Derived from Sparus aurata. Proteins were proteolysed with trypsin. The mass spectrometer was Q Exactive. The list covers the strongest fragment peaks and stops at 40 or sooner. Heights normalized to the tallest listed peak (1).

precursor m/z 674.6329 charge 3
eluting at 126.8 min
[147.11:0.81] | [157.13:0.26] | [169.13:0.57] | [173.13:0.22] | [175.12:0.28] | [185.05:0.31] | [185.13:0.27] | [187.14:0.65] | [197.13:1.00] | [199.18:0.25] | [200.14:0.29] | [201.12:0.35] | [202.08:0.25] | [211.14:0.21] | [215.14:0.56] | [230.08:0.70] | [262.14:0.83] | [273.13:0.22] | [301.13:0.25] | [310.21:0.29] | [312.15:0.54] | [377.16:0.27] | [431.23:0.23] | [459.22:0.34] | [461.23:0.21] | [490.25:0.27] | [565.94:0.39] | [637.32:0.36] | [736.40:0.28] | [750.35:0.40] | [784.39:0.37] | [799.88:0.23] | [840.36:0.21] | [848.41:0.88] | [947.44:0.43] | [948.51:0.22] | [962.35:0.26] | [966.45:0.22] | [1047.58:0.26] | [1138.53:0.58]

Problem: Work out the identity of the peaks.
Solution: 147.11 is y1 +K; 262.14 is y2 +D; 377.16 is y3 +D; 490.25 is y4 +L; 637.32 is y5 +F; 784.39 is y6 +F; 947.44 is y7 +Y; 840.36 is y13 2+; 230.08 is b2 +DN; 962.35 is b8; 202.08 is a2

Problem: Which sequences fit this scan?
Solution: DNLDDHDHIYFFLDDK (confidence 0.99)

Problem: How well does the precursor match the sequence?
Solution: Against the calculated m/z of 674.6340, the error is -1.7 ppm.

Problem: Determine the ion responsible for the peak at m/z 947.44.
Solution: The ion y7 gives the peak at m/z 947.44; it corresponds to the last 7 residues (YFFLDDK), charge 1+.